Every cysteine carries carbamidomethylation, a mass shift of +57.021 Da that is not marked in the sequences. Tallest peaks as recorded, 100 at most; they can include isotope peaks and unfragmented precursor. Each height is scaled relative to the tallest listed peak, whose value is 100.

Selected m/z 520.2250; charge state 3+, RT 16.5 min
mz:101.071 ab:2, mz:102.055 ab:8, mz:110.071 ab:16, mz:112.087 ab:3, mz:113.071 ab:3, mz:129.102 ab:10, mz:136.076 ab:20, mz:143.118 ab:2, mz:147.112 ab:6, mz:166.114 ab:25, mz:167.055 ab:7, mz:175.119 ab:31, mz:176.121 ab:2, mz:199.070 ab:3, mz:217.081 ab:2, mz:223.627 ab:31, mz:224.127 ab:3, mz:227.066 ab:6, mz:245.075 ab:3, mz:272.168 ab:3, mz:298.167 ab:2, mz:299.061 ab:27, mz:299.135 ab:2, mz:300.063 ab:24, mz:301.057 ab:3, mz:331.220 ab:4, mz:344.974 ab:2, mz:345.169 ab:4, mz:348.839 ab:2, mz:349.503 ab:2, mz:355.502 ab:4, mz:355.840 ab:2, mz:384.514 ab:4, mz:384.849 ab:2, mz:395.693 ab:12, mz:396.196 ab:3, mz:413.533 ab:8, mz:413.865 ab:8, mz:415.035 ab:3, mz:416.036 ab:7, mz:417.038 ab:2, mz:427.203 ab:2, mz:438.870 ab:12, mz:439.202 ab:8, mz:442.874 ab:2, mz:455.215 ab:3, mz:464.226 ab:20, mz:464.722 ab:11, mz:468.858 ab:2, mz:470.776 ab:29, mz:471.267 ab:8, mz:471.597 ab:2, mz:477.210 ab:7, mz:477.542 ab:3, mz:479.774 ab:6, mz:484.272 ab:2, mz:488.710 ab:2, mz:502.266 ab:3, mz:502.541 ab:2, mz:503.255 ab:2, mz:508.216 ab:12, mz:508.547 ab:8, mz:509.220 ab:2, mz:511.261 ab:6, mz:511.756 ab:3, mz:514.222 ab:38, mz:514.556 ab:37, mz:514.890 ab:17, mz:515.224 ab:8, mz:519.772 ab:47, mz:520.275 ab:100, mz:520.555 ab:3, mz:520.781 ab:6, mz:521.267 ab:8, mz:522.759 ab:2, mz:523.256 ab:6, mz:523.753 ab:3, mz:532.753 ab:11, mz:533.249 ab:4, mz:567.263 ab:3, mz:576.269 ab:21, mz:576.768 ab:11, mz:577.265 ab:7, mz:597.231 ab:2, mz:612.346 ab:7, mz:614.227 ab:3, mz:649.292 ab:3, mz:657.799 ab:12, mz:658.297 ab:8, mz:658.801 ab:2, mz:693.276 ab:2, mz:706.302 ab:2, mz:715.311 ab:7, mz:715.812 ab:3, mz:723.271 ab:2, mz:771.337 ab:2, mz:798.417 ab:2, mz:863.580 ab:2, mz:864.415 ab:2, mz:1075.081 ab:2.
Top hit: EN[+0.9840]YSHHTQDDRR (prob. 0.99)
Modifications: deamidation on N2
Matched intensity: 49%
Backbone bonds with an ion: 10 of 11
Source protein: TATA-binding protein-associated factor 2N (TAF15, Q92804)
Residues: 154-165
Measured neutral mass: 1557.653 Da
Order taken from the database: Q8-D9
Labelled peaks: precursor-H2O^3 514.222; precursor-H2O^3 13C 514.556; y1 175.119; y3^2 223.627; y2^2 166.114; y9^2 576.269; y7^2 464.226; imm(Y) 136.076; precursor-H2O^3 13C2 514.890; imm(H) 110.071; y10^2 657.799; y6^2 395.693; y10^3 438.870; y8^2 532.753; y9^2 13C 576.768; a1 102.055; QDDR internal 515.224; y10^2 13C 658.297; y10^3 13C 439.202; y11^2 715.311; y11^3 477.210; y9^2 13C2 577.265; b2-H2O 227.066; y9^3 384.514; y2 331.220; y5^2 345.169; y11^3 13C 477.542; b2 245.075; imm(R-NH3) 112.087; b5-H2O 614.227; y11^2 13C 715.812; y6^2 13C 396.196; y9-H2O^2 567.263; y10-NH3^2 649.292; y7-H2O^2 455.215; y3^2 13C 224.127; a2 217.081; y9^3 13C 384.849; imm(Q) 101.071; y10^2 13C2 658.801; y11-H2O^2 706.302; y1 13C 176.121

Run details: The material is from Homo sapiens. Sample conditions: material: colorectal tissue, microdissected cells (FFPE); clinical group: adenoma. Digested with trypsin. Method used for fragmentation: HCD.